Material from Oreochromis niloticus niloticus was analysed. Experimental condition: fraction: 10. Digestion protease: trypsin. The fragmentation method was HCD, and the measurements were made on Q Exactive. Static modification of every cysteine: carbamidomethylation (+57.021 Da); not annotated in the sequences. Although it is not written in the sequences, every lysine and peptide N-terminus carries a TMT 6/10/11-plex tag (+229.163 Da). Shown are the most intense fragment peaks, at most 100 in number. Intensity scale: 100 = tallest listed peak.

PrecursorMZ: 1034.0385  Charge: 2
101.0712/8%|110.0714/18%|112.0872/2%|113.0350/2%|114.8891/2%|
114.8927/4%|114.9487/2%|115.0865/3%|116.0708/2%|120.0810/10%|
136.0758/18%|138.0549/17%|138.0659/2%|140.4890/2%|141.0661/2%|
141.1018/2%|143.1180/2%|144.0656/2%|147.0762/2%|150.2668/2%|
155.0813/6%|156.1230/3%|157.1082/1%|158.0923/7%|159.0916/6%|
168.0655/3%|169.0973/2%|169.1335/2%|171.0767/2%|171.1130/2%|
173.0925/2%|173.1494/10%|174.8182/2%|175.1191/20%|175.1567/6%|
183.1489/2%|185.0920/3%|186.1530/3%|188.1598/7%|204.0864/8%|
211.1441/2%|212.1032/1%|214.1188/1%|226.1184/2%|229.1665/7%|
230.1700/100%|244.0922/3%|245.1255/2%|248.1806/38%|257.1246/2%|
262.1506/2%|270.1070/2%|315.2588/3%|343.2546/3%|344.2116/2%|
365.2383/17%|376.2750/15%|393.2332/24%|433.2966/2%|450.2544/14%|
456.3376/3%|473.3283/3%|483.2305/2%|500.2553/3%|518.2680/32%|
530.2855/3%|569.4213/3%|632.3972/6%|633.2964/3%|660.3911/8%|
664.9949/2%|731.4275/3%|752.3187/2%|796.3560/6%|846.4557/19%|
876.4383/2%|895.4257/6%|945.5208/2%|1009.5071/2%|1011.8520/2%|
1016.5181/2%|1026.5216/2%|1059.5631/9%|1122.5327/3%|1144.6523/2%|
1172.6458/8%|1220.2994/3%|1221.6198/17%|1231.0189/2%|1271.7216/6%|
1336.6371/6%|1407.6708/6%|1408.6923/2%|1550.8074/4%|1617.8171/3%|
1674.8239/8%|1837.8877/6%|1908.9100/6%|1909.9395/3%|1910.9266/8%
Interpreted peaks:
175.1191: y1 +R
262.1506: y2 +S
518.2680: y4 +QQ
633.2964: y5 +D
796.3560: y6 +Y
895.4257: y7 +V
1221.6198: y10 +VNI
1336.6371: y11 +D
1407.6708: y12 +A
1617.8171: y14 +PL
1674.8239: y15 +G
393.2332: b1 +Y
450.2544: b2 +G
660.3911: b4 +PL
731.4275: b5 +A
846.4557: b6 +D
945.5208: b7 +V
1059.5631: b8 +N
1172.6458: b9 +I
1271.7216: b10 +V
157.1082: y1-H2O
158.0923: y1-NH3
245.1255: y2-NH3
500.2553: y4-H2O
365.2383: a1
632.3972: a4
1144.6523: a9
101.0712: Imm-Q
112.0872: Imm-R-NH3
136.0758: Imm-Y
230.1700: whole tag
Plausible peptides:
1. YGPLADVNIVYDQQSR | 0.99
Modifications: only the fixed ones | Elemental formula: C89[13C]4H144N23[15N]O29 | Theoretical neutral mass: 2066.0636 Da | Species: Oreochromis niloticus | Precursor neutral mass: 2066.062 Da